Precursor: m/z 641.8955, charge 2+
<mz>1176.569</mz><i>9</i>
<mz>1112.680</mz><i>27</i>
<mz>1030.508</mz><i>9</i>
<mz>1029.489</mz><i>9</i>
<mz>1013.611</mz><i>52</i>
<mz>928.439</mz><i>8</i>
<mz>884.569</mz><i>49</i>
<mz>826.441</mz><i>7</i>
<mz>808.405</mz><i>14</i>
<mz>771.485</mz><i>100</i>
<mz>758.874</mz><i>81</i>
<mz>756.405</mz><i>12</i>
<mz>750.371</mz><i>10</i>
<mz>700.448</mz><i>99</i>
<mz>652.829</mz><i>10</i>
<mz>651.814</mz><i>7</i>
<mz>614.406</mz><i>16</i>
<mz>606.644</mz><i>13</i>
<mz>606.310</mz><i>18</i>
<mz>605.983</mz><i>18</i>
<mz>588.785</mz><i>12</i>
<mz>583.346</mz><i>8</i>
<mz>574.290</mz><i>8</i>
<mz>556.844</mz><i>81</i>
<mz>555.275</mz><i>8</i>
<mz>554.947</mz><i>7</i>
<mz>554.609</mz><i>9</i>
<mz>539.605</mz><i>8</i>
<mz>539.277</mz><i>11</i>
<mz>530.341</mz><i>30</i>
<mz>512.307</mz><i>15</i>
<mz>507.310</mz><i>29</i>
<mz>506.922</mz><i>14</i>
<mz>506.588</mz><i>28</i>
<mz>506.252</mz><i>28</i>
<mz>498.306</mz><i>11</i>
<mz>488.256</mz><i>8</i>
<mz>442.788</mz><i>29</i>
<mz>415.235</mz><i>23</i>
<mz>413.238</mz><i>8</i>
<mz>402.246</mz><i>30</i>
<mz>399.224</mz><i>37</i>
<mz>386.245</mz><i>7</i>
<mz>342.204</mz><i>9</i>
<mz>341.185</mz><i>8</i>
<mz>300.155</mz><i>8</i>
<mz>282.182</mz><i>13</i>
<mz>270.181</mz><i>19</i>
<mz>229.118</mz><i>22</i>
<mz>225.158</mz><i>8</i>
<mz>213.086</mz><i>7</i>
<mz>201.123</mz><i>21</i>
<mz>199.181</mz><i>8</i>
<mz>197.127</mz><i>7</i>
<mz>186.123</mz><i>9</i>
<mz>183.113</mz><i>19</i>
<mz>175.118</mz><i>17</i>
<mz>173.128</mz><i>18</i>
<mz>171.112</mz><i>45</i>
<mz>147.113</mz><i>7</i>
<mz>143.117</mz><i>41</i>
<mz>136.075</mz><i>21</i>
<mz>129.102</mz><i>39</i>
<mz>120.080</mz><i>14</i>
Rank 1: AVVELAGIKNIR
How sure: high
PTMs: none | Intensity explained: 56% | Bond coverage: 8 of 11 | From protein: Small ribosomal subunit protein uS5 (rpsE, C0CVH0) | Residues: 116-127 | Neutral mass: 1281.776 Da | Order not shown by the fragments: A1-V2, G7-I8, N10-I11
Assignments:
  143.117 a2
  171.112 b2
  175.118 y1
  201.123 internal-VE-CO
  229.118 internal-VE
  270.181 b3
  342.204 internal-VEL
  386.245 y7^2
  399.224 b4
  402.246 y3
  413.238 internal-VELA
  442.788 y8^2
  507.310 y9^2
  512.307 b5
  530.341 y4
  556.844 y10^2
  583.346 b6
  700.448 y6
  771.485 y7
  884.569 y8
  1013.611 y9
  1112.680 y10

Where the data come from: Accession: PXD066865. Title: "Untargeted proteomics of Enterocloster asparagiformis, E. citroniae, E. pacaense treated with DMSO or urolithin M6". Cleaved with trypsin. Spectra from Orbitrap Fusion.